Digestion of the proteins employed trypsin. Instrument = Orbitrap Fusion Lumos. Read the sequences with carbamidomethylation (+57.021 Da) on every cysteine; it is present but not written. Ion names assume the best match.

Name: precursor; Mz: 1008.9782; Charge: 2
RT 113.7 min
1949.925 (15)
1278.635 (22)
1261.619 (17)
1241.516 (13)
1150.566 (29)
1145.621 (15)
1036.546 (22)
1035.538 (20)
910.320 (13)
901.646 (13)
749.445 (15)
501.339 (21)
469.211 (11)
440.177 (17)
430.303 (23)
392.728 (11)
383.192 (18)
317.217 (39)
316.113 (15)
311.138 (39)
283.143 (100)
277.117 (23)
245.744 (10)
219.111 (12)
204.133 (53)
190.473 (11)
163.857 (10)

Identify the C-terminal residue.
Lysine, K.

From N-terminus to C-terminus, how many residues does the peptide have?
Number of residues: 18.

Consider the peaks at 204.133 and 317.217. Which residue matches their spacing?
The observed gap, 113.084, agrees with the residue mass of leucine or isoleucine (L/I), 113.084.

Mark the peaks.
y2 = 204.133 | y3 = 317.217 | y4 = 430.303 | y5 = 501.339 | y7 = 749.445 | y10 = 1035.538 | y11 = 1150.566 | y12 = 1278.635 | b2 = 311.138 | b3 = 440.177 | y12-NH3 = 1261.619 | a2 = 283.143 | FA internal = 219.111 | FE internal = 277.117 | EEG internal = 316.113 | y10 isotope = 1036.546

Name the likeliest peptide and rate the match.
{"YFEEGLQDGNDTFALLGK": "99%"}

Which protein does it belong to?
Tetratricopeptide repeat protein 21B (TTC21B, Q7Z4L5), residues 167 to 184.